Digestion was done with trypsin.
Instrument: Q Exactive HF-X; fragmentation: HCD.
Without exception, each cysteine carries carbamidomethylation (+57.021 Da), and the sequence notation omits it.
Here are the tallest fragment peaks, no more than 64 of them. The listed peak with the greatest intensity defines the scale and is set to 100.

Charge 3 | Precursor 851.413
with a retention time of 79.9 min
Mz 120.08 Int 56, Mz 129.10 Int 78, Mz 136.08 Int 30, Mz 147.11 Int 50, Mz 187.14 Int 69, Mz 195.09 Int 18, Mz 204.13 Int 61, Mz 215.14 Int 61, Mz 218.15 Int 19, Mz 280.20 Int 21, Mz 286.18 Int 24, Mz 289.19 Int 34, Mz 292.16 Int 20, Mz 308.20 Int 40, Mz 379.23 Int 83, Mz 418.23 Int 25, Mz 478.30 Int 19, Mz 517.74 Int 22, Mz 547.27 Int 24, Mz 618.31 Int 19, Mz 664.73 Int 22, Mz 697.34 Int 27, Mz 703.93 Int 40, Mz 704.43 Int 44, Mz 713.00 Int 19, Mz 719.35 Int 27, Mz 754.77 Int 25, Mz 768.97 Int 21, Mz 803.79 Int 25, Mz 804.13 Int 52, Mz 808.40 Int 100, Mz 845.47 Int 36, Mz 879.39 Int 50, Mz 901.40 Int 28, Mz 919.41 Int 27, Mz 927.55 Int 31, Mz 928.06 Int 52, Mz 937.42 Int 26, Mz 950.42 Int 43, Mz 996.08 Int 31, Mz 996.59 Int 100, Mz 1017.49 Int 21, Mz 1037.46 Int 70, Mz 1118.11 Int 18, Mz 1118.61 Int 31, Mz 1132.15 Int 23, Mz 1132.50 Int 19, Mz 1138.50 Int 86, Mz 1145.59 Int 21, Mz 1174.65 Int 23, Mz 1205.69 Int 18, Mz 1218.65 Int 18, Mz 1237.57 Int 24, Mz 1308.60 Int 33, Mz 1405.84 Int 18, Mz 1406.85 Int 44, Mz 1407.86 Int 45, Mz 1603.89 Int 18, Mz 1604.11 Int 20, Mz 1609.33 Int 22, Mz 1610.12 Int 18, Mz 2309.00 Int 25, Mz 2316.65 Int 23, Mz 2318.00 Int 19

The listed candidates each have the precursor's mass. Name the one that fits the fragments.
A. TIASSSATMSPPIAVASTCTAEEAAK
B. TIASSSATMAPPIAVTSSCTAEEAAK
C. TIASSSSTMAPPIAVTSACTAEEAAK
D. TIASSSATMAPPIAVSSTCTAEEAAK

Select C (TIASSSSTMAPPIAVTSACTAEEAAK).

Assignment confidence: confident
Fragment assignments:
y16²⁺	808.40
y11	1138.50
internal APPI	379.23
y1-H2O	129.10
y10	1037.46
a2	187.14
b2	215.14
y1	147.11
y8	879.39
y9	950.42
internal PPI	308.20
y3	289.19
y13	1308.60
y7	719.35
b10-H2O	919.41
b10	937.42
y4	418.23
b6	547.27
y12	1237.57
b3	286.18
y2	218.15
y6	618.31
internal PPIAV	478.30